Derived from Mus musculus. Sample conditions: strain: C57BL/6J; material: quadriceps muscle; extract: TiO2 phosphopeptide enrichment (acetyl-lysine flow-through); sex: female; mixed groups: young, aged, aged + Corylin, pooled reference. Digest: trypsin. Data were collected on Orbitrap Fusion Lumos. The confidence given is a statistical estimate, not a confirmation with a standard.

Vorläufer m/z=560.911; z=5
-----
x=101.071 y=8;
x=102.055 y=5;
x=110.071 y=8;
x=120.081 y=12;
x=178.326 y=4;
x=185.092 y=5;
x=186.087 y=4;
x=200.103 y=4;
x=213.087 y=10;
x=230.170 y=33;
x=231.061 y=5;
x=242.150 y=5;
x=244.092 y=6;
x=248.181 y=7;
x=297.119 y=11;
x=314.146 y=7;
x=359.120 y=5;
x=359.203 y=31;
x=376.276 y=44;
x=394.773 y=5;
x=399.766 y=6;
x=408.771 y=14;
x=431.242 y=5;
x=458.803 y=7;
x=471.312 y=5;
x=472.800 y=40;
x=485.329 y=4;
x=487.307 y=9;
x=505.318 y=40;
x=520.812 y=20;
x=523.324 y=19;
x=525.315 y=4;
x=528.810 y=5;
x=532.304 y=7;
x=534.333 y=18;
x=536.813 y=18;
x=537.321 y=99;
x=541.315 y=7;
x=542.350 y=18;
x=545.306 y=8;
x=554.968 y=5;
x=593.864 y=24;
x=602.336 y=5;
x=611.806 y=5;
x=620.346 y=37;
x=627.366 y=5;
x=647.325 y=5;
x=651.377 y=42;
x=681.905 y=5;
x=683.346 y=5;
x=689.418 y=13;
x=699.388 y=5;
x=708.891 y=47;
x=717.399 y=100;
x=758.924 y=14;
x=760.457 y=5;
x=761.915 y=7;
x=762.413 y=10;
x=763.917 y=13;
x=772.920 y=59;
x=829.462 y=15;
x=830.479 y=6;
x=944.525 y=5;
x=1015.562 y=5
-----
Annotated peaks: 101.071 = immonium Q | 102.055 = immonium E | 185.092 = internal-PD-CO | 186.087 = internal-AN | 200.103 = internal-QA | 213.087 = internal-PD | 230.170 = tag ion | 231.061 = internal-DD | 242.150 = internal-QI | 244.092 = internal-DQ | 314.146 = internal-QAN | 359.120 = internal-DDQ | 359.203 = y4 2+ | 376.276 = y1 | 399.766 = b4-H2O 2+ | 408.771 = b4 2+ | 472.800 = b5 2+ | 487.307 = y2-H2O | 505.318 = y2 | 528.810 = b6-NH3 2+ | 537.321 = b6 2+ | 593.864 = b7 2+ | 602.336 = y3-H2O | 620.346 = y3 | 651.377 = b8 2+ | 699.388 = y4-H2O | 708.891 = b9 2+ | 717.399 = y4 | 763.917 = b10-H2O 2+ | 772.920 = b10 2+ | 829.462 = b11 2+ | 830.479 = y5 | 944.525 = y6 | 1015.562 = y7
Assignment: (tmt)-K(tmt)AGTQELDDQIQANLPDEK(tmt) - 0.99
Modified residues: a TMT 6/10/11-plex tag on the N-terminus, a TMT 6/10/11-plex tag on K1 and a TMT 6/10/11-plex tag on K19
Molecular formula: C112[13C]12H205N28[15N]3O41
Bonds covered: 15 of 18
Taxon: Mus musculus
Residues the ladder does not order: K1-T4